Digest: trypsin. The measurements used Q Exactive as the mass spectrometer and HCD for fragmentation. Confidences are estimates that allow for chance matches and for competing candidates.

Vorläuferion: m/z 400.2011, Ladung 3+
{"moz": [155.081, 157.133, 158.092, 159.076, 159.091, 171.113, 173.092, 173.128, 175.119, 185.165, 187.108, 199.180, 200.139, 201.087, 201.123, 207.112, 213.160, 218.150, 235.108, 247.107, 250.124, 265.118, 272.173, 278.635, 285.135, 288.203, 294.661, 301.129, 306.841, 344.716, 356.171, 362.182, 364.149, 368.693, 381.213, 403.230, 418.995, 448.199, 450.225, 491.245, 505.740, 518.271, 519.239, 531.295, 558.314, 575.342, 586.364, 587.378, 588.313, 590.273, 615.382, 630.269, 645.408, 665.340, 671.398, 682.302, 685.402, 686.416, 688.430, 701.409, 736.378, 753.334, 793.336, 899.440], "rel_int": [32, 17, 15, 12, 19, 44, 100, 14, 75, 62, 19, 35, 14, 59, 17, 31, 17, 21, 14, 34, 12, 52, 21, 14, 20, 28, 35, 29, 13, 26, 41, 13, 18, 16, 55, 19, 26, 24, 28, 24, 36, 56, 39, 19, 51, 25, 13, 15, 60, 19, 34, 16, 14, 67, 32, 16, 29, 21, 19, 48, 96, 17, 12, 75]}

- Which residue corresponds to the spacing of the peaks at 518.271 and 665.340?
  The gap is 147.069, which matches phenylalanine (F), residue mass 147.068.

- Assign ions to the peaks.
  218.150 y2 +AK, 381.213 y3 +Y, 518.271 y4 +H, 665.340 y5 +F, 736.378 y6 +A, 368.693 y6^2, 899.440 y7 +Y, 450.225 y7^2, 171.113 b2 +VA, 200.139 y2-H2O, 201.123 y2-NH3, 505.740 y8-H2O^2, 356.171 int. AFH, 364.149 int. AEY, 448.199 int. FHY

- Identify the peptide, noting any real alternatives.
  * VAEYAFHYAK (0.99)